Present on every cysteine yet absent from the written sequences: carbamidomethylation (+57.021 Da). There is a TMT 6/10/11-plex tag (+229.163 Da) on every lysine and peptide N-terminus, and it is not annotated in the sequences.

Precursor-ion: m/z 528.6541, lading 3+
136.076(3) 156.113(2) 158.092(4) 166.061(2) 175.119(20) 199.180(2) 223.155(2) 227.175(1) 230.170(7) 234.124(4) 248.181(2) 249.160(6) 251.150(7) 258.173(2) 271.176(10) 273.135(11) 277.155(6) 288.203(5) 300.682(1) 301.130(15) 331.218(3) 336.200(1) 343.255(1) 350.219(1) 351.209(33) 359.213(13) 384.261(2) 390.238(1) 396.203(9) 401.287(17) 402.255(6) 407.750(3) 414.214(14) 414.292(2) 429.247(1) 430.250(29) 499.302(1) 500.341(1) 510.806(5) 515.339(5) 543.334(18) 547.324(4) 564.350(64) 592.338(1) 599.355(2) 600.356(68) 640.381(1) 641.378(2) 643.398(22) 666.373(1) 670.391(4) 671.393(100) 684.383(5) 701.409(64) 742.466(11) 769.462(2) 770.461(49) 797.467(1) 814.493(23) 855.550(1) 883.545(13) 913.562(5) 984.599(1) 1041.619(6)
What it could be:
  EAIGAVIHYLLR: 99%
Error: +0.4 ppm
Taxon: Rattus norvegicus
Precursor neutral mass: 1582.940 Da
Order not shown by the fragments: none
Peak assignments:
136.076(3)[imm(Y)] 156.113(2)[?] 158.092(4)[y1-NH3] 166.061(2)[?] 175.119(20)[y1] 199.180(2)[internal LL-CO] 223.155(2)[internal IH-CO] 227.175(1)[internal LL] 230.170(7)[whole tag] 234.124(4)[?] 248.181(2)[?] 249.160(6)[internal YL-CO] 251.150(7)[internal IH] 258.173(2)[?] 271.176(10)[y2-NH3] 273.135(11)[internal HY-CO] 277.155(6)[internal YL] 288.203(5)[y2] 300.682(1)[?] 301.130(15)[internal HY] 331.218(3)[a1] 336.200(1)[?] 343.255(1)[?] 350.219(1)[internal VIH] 351.209(33)[y5²⁺] 359.213(13)[b1] 384.261(2)[y3-NH3] 390.238(1)[internal YLL] 396.203(9)[?] 401.287(17)[y3] 402.255(6)[a2] 407.750(3)[y6²⁺] 414.214(14)[internal IHY] 414.292(2)[?] 429.247(1)[?] 430.250(29)[b2] 499.302(1)[?] 500.341(1)[?] 510.806(5)[b8²⁺] 515.339(5)[a3] 543.334(18)[b3] 547.324(4)[y4-NH3] 564.350(64)[y4] 592.338(1)[b9²⁺] 599.355(2)[?] 600.356(68)[b4] 640.381(1)[?] 641.378(2)[?] 643.398(22)[a5] 666.373(1)[?] 670.391(4)[?] 671.393(100)[b5] 684.383(5)[y5-NH3] 701.409(64)[y5] 742.466(11)[a6] 769.462(2)[?] 770.461(49)[b6] 797.467(1)[y6-NH3] 814.493(23)[y6] 855.550(1)[a7] 883.545(13)[b7] 913.562(5)[y7] 984.599(1)[y8] 1041.619(6)[y9]

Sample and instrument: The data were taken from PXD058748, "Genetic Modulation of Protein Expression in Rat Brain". The analysed material came from Rattus norvegicus. The proteins were cleaved with trypsin. Acquired on Orbitrap Fusion with HCD.